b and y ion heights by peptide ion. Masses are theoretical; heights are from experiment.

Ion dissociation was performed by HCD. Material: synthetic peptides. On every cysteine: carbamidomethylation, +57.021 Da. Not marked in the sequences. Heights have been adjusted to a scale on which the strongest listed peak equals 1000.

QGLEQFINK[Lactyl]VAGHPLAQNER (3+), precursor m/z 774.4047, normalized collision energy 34
<pre>
827.437|1000 <y7>
1092.554|474 <y10>
1021.517|473 <y9>
1191.623|276 <y11>
753.395|237 <y13^2+>
175.119|209 <y1>
304.162|160 <y2>
299.171|153 <b3>
809.937|146 <y14^2+>
883.471|138 <y15^2+>
186.087|132 <b2>
617.300|121 <y5>
696.373|114 <y12^2+>
964.496|107 <y8>
1505.782|75 <y13>
546.781|72 <y10^2+>
414.222|69 <y7^2+>
730.384|65 <y6>
1391.739|51 <y12>
546.263|50 <y4>
482.752|49 <y8^2+>
947.500|48 <y16^2+>
428.214|46 <b4>
418.204|43 <y3>
1012.021|42 <y17^2+>
596.315|39 <y11^2+>
930.468|38 <b8>
511.262|34 <y9^2+>
816.425|21 <b7>
1097.074|19 <y19^2+>
1618.866|18 <y14>
679.359|16 <b12^2+>
</pre>

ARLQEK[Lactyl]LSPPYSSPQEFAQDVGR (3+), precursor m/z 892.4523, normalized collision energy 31
<pre>
998.563|1000 <b8>
839.397|954 <y15^2+>
175.119|806 <y1>
573.781|609 <y10^2+>
331.209|589 <y3>
1146.554|565 <y10>
548.311|443 <b9^2+>
446.236|413 <y4>
911.531|294 <b7>
798.447|254 <b6>
574.294|230 <y5>
645.331|217 <y6>
1320.618|215 <y12>
792.400|195 <y7>
921.442|193 <y8>
499.785|170 <b8^2+>
232.140|161 <y2>
1529.796|156 <b13>
1233.586|143 <y11>
598.331|137 <b5>
1355.732|121 <b11>
1049.501|121 <y9>
1580.734|98 <y14>
1677.787|87 <y15>
790.871|65 <y14^2+>
721.886|63 <b12^2+>
596.838|56 <b10^2+>
399.727|53 <b6^2+>
1051.531|42 <b18^2+>
1095.616|34 <b9>
525.254|33 <y9^2+>
1302.656|20 <y22^2+>
469.288|19 <b4>
678.370|17 <b11^2+>
1442.764|16 <b12>
742.344|12 <y13^2+>
939.455|12 <y17^2+>
1764.819|8 <y16>
</pre>

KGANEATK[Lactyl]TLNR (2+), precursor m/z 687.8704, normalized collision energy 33
<pre>
1246.639|1000 <y11>
875.495|606 <y7>
804.457|562 <y6>
1004.537|406 <y8>
1118.580|307 <y9>
175.119|301 <y1>
503.294|278 <y4>
1189.617|207 <y10>
257.161|206 <b3>
289.162|161 <y2>
500.246|158 <b5>
703.410|116 <y5>
</pre>

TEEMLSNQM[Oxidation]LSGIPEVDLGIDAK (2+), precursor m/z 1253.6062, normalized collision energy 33
<pre>
1056.557|1000 <y10>
360.140|246 <b3>
503.282|232 <y5>
616.366|228 <y6>
731.393|172 <y7>
147.113|164 <y1>
218.150|164 <y2>
231.098|161 <b2>
333.177|149 <y3>
1313.695|147 <y13>
1701.873|144 <y16>
1226.663|123 <y12>
491.181|86 <b4>
</pre>

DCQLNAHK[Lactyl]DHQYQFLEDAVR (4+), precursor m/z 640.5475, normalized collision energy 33
<pre>
589.294|1000 <y5>
345.224|524 <y3>
460.251|483 <y4>
175.119|476 <y1>
702.378|472 <y6>
849.446|458 <y7>
977.505|236 <y8>
1140.568|134 <y9>
274.187|87 <y2>
1021.988|65 <y16^2+>
431.188|65 <b10^3+>
860.918|60 <y13^2+>
</pre>

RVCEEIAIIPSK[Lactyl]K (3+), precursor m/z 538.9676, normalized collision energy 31
<pre>
531.314|1000 <y4>
644.398|170 <y5>
147.113|169 <y1>
434.261|141 <y3>
347.229|124 <y2>
266.160|98 <y4^2+>
828.519|91 <y7>
757.482|84 <y6>
322.703|16 <y5^2+>
471.305|12 <y8^2+>
486.253|9 <b8^2+>
787.377|3 <b6>
941.603|2 <y8>
</pre>

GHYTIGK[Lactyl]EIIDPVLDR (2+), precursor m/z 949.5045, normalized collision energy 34
<pre>
599.351|1000 <y5>
195.088|451 <b2>
1326.726|317 <y11>
175.119|265 <y1>
358.151|249 <b3>
459.199|154 <b4>
1540.858|151 <y13>
1069.589|104 <y9>
1703.921|98 <y14>
1439.810|93 <y12>
1269.705|88 <y10>
714.378|65 <y6>
827.462|57 <y7>
958.463|52 <b8>
940.546|49 <y8>
1071.547|45 <b9>
572.283|39 <b5>
1299.658|36 <b11>
629.304|36 <b6>
829.420|34 <b7>
403.230|28 <y3>
290.146|19 <y2>
</pre>

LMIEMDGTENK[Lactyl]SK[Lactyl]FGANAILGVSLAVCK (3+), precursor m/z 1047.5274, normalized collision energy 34
<pre>
245.132|1000 <b2>
147.113|842 <y1>
487.258|546 <b4>
358.216|536 <b3>
1334.597|432 <b11>
618.299|389 <b5>
1327.662|365 <y24^2+>
913.421|338 <b15^2+>
</pre>

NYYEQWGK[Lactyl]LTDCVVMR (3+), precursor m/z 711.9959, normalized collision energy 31
<pre>
278.114|1000 <b2>
625.815|707 <y10^2+>
698.278|559 <b5>
306.159|336 <y2>
884.357|279 <b6>
570.219|240 <b4>
405.228|183 <y3>
1141.495|152 <b8>
</pre>

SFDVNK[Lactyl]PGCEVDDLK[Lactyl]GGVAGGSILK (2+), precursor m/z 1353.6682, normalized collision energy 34
<pre>
350.135|1000 <b3>
858.504|786 <y10>
645.393|541 <y7>
763.362|431 <b6>
574.356|426 <y6>
1058.620|382 <y11>
801.483|299 <y9>
1401.758|255 <y14>
235.108|255 <b2>
1171.704|250 <y12>
1286.731|234 <y13>
563.246|171 <b5>
147.113|162 <y1>
260.197|147 <y2>
1500.827|140 <y15>
449.203|128 <b4>
460.313|125 <y4>
517.334|90 <y5>
744.461|89 <y8>
1305.578|83 <b11>
</pre>

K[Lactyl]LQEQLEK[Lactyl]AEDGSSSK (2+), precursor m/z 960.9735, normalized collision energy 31
<pre>
314.207|1000 <b2>
1109.496|748 <y10>
580.257|605 <y6>
442.266|518 <b3>
465.230|506 <y5>
780.337|499 <y8>
709.300|469 <y7>
147.113|392 <y1>
1222.580|376 <y11>
1607.740|221 <y14>
1479.681|170 <y13>
1350.638|155 <y12>
234.145|144 <y2>
408.209|51 <y4>
321.177|36 <y3>
699.367|23 <b5>
</pre>

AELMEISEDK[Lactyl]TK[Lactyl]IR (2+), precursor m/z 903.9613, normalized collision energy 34
<pre>
1120.584|1000 <y8>
1233.668|492 <y9>
1362.711|372 <y10>
201.087|326 <b2>
314.171|317 <b3>
789.483|241 <y5>
1033.552|209 <y7>
175.119|197 <y1>
903.413|196 <b8>
1493.752|180 <y11>
589.367|124 <y4>
904.510|114 <y6>
288.203|88 <y2>
445.212|73 <b4>
488.319|66 <y3>
574.254|64 <b5>
1606.836|30 <y12>
</pre>

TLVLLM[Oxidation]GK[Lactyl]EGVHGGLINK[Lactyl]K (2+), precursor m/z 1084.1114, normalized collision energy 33
<pre>
215.139|1000 <b2>
314.207|823 <b3>
938.542|353 <y8>
801.483|343 <y7>
1480.783|286 <b14>
1480.812|286 <y13>
461.272|267 <y3>
427.292|264 <b4>
1094.632|237 <y10>
347.229|236 <y2>
1223.674|160 <y11>
574.356|103 <y4>
744.461|90 <y6>
1627.847|84 <y14>
1423.761|76 <b13>
1423.790|76 <y12>
540.376|62 <b5>
740.895|49 <b14^2+>
740.910|49 <y13^2+>
1740.931|48 <y15>
927.511|42 <y16^2+>
1037.610|37 <y9>
687.440|35 <y5>
147.113|34 <y1>
870.969|33 <y15^2+>
814.427|26 <y14^2+>
712.399|23 <y12^2+>
1366.740|22 <b12>
1854.015|20 <y16>
944.549|18 <b8>
1706.951|16 <b16>
</pre>